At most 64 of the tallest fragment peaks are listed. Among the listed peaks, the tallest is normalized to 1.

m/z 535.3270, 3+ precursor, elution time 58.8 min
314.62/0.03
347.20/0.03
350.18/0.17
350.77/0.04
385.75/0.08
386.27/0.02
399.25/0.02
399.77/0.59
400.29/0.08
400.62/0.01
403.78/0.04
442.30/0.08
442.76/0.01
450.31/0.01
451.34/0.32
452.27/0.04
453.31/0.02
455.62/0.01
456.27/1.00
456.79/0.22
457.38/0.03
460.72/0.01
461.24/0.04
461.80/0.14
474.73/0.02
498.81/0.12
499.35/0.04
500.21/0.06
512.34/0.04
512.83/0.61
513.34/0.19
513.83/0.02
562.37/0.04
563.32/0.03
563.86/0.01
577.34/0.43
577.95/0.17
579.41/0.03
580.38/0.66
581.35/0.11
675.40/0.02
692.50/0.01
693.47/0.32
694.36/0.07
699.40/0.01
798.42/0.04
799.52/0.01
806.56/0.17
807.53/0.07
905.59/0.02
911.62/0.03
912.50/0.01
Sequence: [TMTpro]-AHDAVLIEK[TMTpro]
Estimated confidence: 99%
Calculated monoisotopic mass: 1602.9590 Da
Precursor error: +0.1 ppm
Bond coverage: 6 of 8
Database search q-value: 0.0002
Protein: Isocitrate dehydrogenase [NADP] (KY5_1371c, A0A291Q3V9)
Species: Streptomyces formicae
Neutral mass: 1602.959 Da
What each peak is:
- y1, 451.34
- y2, 580.38
- y3, 693.47
- y3^2+, 347.20
- y4, 806.56
- y4^2+, 403.78
- y5, 905.59
- b2, 513.34
- b4, 699.40
- b4^2+, 350.18
- b5, 798.42
- b5^2+, 399.77
- b6, 911.62
- b6^2+, 456.27
- b7^2+, 512.83
- b8^2+, 577.34
- y2-H2O, 562.37
- y3-H2O, 675.40
- y1 13C, 452.27
- y2 13C, 581.35
- y3 13C, 694.36
- b5 13C, 799.52
- y4 13C, 807.53
- b6 13C, 912.50

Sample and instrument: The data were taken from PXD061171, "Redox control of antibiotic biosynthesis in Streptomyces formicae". Material from Streptomyces formicae was analysed. Sample details: material: whole-cell biomass; medium: SFM agar; time: 5 days growth. Proteolysis: trypsin. Instrument: Orbitrap Eclipse; fragmentation: CID. Fragment tolerance: 0.5 m/z.